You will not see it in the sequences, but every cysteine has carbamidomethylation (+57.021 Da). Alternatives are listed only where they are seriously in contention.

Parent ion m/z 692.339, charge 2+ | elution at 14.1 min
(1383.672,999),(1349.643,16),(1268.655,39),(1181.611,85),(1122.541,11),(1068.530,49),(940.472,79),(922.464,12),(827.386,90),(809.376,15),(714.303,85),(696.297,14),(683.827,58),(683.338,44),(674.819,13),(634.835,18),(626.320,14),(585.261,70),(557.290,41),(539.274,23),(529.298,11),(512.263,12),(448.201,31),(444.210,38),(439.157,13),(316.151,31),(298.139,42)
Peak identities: {"y4": 448.201, "y5": 585.261, "y6": 714.303, "y7": 827.386, "y8": 940.472, "y9": 1068.530, "y10": 1181.611, "y11": 1268.655, "y11 2+": 634.835, "b3": 316.151, "b4": 444.210, "b5": 557.290, "b10": 1122.541, "y6-H2O": 696.297, "y7-H2O": 809.376, "y8-H2O": 922.464, "y11-NH3 2+": 626.320, "b3-H2O": 298.139, "b5-H2O": 539.274, "a5": 529.298, "parent-H2O 2+": 683.338, "parent-NH3 2+": 683.827, "parent": 1383.672, "internal HGED": 439.157}
Top hit: DSLQLLEHGEDK, firm, 99%
Modified residues: none
Chemical formula: C58H94N16O23
Share of listed intensity explained: 98%
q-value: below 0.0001
From protein: Methylenetetrahydrofolate reductase (Amuc_1055, B2UQZ6)
Protein positions: 300-311
Neutral mass: 1382.663 Da
Order not fixed by the main ion series: G9-E10, D11-K12

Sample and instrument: Source species: Akkermansia muciniphila ATCC BAA-835. Sample conditions: strain: ATCC BAA-835; treatment: monoculture; medium: BHI base medium; material: cell pellet; time: 24 h. The digesting enzyme was trypsin. Spectrometer: timsTOF Pro.